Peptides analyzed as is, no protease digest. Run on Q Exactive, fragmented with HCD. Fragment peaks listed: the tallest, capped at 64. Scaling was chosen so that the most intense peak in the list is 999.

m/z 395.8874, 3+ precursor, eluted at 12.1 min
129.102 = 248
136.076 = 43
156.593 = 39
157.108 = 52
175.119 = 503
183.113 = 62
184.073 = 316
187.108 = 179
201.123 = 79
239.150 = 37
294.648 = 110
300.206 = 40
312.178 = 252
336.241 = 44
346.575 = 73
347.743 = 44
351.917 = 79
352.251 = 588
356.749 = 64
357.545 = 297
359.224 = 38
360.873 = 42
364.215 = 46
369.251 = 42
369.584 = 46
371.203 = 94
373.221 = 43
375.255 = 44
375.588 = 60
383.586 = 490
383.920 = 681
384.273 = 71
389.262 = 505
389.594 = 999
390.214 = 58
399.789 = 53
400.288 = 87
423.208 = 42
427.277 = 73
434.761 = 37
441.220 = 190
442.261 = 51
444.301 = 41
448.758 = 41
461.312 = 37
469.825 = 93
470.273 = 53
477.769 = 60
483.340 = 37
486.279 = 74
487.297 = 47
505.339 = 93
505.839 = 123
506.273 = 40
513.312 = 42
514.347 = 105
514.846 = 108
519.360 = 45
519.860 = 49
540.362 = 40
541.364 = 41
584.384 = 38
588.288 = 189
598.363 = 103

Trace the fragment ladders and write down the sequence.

Converting the precursor at m/z 395.8874 (3+) to neutral mass gives 1184.640 Da.

With water plus a proton (19.018) as the starting point, the y ladder from the C-terminus reads:
y1 175.119: +156.101 = R
y2 312.178: +137.059 = H
y3 441.220: +129.042 = E
y4 588.288: +147.068 = F
What is left from the last y ion to MH+: 597.36 = an unresolved gap

b ions in order from the N-terminus, measured from a proton (1.007):
b ion 371.203: +370.196 = an unresolved gap
b ion 470.273: +99.070 = V
b ion 598.363: +128.090 = K

The steps fix <370.196>VKFEHR, where a mass stands for residues that they leave open.

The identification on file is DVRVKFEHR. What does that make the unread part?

- DVR: calculated 370.196, observed 370.196
The whole peptide comes to 1184.641 Da, against 1184.640 measured.

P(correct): 99%
Peak assignments: 156.593 -> y2(2+), 157.108 -> y1-18, 175.119 -> y1, 187.108 -> a2, 294.648 -> y4(2+), 312.178 -> y2, 357.545 -> y8(3+), 364.215 -> b6-18(2+), 371.203 -> b3, 373.221 -> b6(2+), 384.273 -> internal RVK, 390.214 -> parent-17(3+), 423.208 -> y3-18, 441.220 -> y3, 470.273 -> b4, 477.769 -> y7-17(2+), 483.340 -> internal VRVK, 486.279 -> y7(2+), 506.273 -> b8(2+), 588.288 -> y4, 598.363 -> b5